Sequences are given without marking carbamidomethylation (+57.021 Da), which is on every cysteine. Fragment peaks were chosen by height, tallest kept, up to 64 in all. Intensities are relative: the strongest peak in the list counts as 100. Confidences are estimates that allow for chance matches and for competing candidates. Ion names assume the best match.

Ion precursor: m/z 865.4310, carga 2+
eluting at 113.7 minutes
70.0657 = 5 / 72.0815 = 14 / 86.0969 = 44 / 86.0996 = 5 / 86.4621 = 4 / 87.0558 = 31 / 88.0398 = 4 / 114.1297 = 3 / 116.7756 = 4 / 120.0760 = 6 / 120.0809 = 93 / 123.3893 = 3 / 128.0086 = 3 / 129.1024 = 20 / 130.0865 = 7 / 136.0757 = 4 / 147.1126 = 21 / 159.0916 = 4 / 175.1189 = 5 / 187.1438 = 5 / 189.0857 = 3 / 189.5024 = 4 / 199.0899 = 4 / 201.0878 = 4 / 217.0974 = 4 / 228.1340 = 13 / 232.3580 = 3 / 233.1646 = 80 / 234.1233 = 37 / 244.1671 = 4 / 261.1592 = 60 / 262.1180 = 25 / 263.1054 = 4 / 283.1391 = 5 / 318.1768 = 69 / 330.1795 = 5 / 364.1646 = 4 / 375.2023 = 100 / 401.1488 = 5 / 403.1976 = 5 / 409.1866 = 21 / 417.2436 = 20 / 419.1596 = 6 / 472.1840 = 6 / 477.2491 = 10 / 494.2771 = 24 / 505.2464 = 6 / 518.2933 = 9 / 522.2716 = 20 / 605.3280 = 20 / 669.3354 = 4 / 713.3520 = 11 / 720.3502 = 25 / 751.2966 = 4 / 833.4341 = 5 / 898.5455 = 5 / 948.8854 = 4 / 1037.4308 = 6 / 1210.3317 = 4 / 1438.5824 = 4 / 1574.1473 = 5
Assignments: y1 +K (147.1126), y3 +GN (318.1768), y4 +V (417.2436), y5 +T (518.2933), y6 +S (605.3280), y7 +D (720.3502), y8 +I (833.4341), b2 +FL (261.1592), b3 +N (375.2023), b4 +F (522.2716), b5 +F (669.3354), y1-18 (129.1024), y1-17 (130.0865), b4-17 (505.2464), a2 (233.1646), a4 (494.2771), int. ST (189.0857), int. LN (228.1340), int. NF-28 (234.1233), int. NF (262.1180), int. NFF (409.1866), imm. V (72.0815), imm. L/I (86.0969), imm. N (87.0558), imm. D (88.0398), imm. F (120.0809)
Candidates, best first: {"FLNFFNNIDSTVGNK": "very strong"}
Modified residues: none; Formula: C79H116N20O24; Theoretical neutral mass: 1728.8471 Da; Mass error: +0.2 ppm; Source protein: RRM domain-containing protein (CNAG_02843, J9VQ69); Residues: 142-156; Species: Cryptococcus neoformans; Stretches of unproven order: F1-L2, G13-N14

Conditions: This one is from Cryptococcus neoformans VNI. The study asks how combined iron and copper exposure changes the cytoplasmic proteome of two clinical isolates of Cryptococcus neoformans var. grubii VNI with high and low pathogenicity. Each isolate was grown in minimal medium with or without 50 µM iron plus 500 µM copper, in four biological replicates, and the conditions were compared by label-free quantitative proteomics. Conditions of this sample: strain: clinical isolate 2807 (VNI); material: cytoplasmic protein extract of yeast cells; medium: minimal medium. Protein digestion was performed with trypsin. Measurements were performed with Q Exactive HF as the instrument.